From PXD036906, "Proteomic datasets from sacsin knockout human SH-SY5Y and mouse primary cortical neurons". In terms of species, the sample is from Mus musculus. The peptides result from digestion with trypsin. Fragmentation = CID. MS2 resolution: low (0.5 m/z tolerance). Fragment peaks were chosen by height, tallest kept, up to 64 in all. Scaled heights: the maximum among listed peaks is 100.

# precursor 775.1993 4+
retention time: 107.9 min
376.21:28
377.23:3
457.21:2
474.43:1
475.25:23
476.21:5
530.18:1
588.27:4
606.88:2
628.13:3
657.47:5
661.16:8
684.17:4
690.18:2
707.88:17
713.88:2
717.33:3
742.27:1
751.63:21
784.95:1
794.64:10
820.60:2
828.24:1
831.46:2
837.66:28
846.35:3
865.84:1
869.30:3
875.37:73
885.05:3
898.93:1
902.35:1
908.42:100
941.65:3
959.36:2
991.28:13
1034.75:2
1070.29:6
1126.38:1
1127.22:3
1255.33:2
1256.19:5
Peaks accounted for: 376.21 is y(1) | 475.25 is y(2) | 588.27 is y(3) | 717.33 is y(4) | 846.35 is y(5) | 606.88 is b(9)^2 | 657.47 is b(10)^2 | 885.05 is b(15)^2 | 991.28 is b(17)^2 | 457.21 is y(2)-18 | 377.23 is y(1) isotope | 476.21 is y(2) isotope
Best hit: [+229.1629]-LLVRPTSSETPSAAELVSAIEELVK[+229.1629]
Certainty: confident, 99%
Modified residues: a TMT 6/10/11-plex tag on the N-terminus and a TMT 6/10/11-plex tag on K25
Formula: C132[13C]8H239N31[15N]2O44
Share of listed intensity explained: 24%
Backbone bonds with an ion: 9 of 24
Species: Mus musculus
Observed mass: 3096.768 Da
Stretches of unproven order: L1-E9, P11-E15, L16-V17, S18-I20